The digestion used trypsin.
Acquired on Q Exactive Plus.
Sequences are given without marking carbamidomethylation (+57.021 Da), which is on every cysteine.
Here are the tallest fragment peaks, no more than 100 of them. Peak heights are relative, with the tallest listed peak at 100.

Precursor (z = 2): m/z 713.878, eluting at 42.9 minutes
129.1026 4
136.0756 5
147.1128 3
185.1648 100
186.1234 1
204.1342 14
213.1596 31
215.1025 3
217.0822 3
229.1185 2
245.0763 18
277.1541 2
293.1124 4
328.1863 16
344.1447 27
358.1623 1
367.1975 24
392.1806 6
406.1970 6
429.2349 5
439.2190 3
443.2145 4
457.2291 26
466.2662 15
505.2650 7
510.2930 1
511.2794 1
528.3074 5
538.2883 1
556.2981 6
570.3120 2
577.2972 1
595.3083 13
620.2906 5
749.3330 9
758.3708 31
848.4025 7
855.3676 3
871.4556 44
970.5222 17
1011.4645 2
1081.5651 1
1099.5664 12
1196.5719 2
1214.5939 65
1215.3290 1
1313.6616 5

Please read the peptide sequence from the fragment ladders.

From precursor m/z 713.878 and charge 2+, the neutral mass comes to 1425.741 Da.

Take water plus a proton (19.018) as the start and read the y series from the C-terminus:
y1 147.1128: +128.0950 = K
y2 204.1342: +57.0214 = G
y3 367.1975: +163.0633 = Y
y4 466.2662: +99.0687 = V
y5 595.3083: +129.0421 = E
y6 758.3708: +163.0625 = Y
y7 871.4556: +113.0848 = L/I
y8 970.5222: +99.0666 = V
y9 1099.5664: +129.0442 = E
y10 1214.5939: +115.0275 = D
y11 1313.6616: +99.0677 = V
Beyond the last y ion, up to the whole peptide (MH+): 113.09 = L/I

b ladder from the N-terminus, baseline proton = 1.007:
b2 213.1596: +212.1523 = a gap that may be L/I + V (this step gives no order)
b3 328.1863: +115.0267 = D
b4 457.2291: +129.0428 = E
b5 556.2981: +99.0690 = V

This spectrum was matched to LVDEVLYEVYGK, which has a computed mass of 1425.739 Da. These steps cannot tell L from I.

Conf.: high, 99%
Assigned peaks: 129.1026 is y1-H2O, 136.0756 is immonium Y, 147.1128 is y1, 185.1648 is a2, 186.1234 is y2-H2O, 204.1342 is y2, 213.1596 is b2, 215.1025 is internal VD, 217.0822 is internal DE-CO, 229.1185 is internal EV, 245.0763 is internal DE, 277.1541 is internal LY, 293.1124 is internal YE, 328.1863 is b3, 344.1447 is internal VDE, 367.1975 is y3, 392.1806 is internal YEV, 406.1970 is internal LYE, 429.2349 is a4, 439.2190 is b4-H2O, 443.2145 is internal VDEV, 457.2291 is b4, 466.2662 is y4, 505.2650 is internal EVLY, 538.2883 is b5-H2O, 556.2981 is b5, 577.2972 is y5-H2O, 595.3083 is y5, 758.3708 is y6, 871.4556 is y7, 970.5222 is y8, 1081.5651 is y9-H2O, 1099.5664 is y9, 1196.5719 is y10-H2O, 1214.5939 is y10, 1313.6616 is y11